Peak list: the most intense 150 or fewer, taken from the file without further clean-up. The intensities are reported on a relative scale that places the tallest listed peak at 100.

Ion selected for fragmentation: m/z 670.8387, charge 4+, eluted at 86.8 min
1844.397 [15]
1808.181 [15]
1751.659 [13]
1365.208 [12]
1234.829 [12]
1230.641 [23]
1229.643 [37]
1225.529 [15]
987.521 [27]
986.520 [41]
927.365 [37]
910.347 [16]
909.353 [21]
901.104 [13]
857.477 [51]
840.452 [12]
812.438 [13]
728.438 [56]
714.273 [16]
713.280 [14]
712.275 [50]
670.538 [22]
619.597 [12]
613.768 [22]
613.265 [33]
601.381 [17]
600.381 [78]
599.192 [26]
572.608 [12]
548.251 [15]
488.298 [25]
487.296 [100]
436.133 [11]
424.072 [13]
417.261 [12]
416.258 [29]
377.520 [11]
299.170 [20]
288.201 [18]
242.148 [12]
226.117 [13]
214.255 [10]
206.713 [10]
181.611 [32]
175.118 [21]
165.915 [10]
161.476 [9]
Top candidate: YC[+57.0215]M[+15.9949]QLSQIQGLIGSVEEQLAQLR
Confidence: confident, 99%
Alternative assignments: none close
Molecular formula: C114H190N32O38S2 | Calculated mass: 2679.3360 Da | Share of listed intensity explained: 70% | Bond coverage: 13 of 22 | Protein: Keratin, type I cytoskeletal 16 (KRT16, P08779) | Observed mass: 2679.326 Da | Order taken from the database: Y1-Q4, S6-Q7, I8-G10, G13-V15
Fragment assignments:
y1 175.118
internal QL 242.148
y2 288.201
internal IQG 299.170
y3 416.258
y3 13C 417.261
internal C[+57.0215]M[+15.9949]Q 436.133
y4 487.296
y4 13C 488.298
b4 599.192
y5 600.381
y5 13C 601.381
b5 712.275
b5 13C 713.280
y6 728.438
y15-NH3 2+ 812.438
y7-NH3 840.452
y7 857.477
b7-H2O 909.353
b7 927.365
y8 986.520
y8 13C 987.521
b10 1225.529
y11 1229.643
y11 13C 1230.641

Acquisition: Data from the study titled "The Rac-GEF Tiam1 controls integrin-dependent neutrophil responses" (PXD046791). The specimen is from Mus musculus. The study asks how the Rac-GEF Tiam1 controls neutrophil adhesion, migration and effector responses. Proteins binding nucleotide-free GST-Rac1-G15A were pulled down from fMLP-stimulated wild type and Tiam1 knockout mouse neutrophils and identified by mass spectrometry. Experimental condition: material: neutrophils; treatment: fMLP; bait GST-Rac1-G15A; extract: GST-Rac1-G15A pull-down, high-pH reversed-phase fractions. The sample was digested using trypsin. Measured on Orbitrap Fusion Lumos (HCD).